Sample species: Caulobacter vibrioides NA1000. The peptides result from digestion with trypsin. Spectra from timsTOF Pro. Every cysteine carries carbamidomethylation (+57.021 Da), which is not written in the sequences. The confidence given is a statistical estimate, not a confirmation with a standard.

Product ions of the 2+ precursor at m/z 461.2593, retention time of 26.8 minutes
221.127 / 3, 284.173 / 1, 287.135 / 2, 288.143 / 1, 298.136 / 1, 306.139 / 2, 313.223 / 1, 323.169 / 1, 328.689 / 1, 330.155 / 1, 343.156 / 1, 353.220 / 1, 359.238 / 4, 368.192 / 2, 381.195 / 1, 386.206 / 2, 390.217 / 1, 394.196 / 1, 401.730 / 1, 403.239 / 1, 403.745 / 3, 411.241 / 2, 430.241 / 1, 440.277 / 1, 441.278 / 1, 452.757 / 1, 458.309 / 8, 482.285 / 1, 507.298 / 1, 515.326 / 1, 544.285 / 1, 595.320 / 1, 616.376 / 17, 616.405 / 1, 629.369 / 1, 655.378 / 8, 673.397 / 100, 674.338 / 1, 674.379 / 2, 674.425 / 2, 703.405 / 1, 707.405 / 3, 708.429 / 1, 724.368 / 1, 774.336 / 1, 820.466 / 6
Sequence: TFGGTVALR
Confidence in the match: 99%
Modifications: none | Chemical formula: C41H68N12O12 | Calculated mass: 920.5080 Da | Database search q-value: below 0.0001 | Source protein: Ferrichrome-iron receptor (CCNA_01856, A0A0H3C999)
Fragment annotation: 359.238 = y3 | 458.309 = y4 | 616.376 = y6 | 673.397 = y7 | 820.466 = y8 | 306.139 = b3 | 441.278 = y4-NH3 | 655.378 = y7-H2O | 328.689 = y7-NH3++ | 401.730 = y8-H2O++ | 221.127 = a2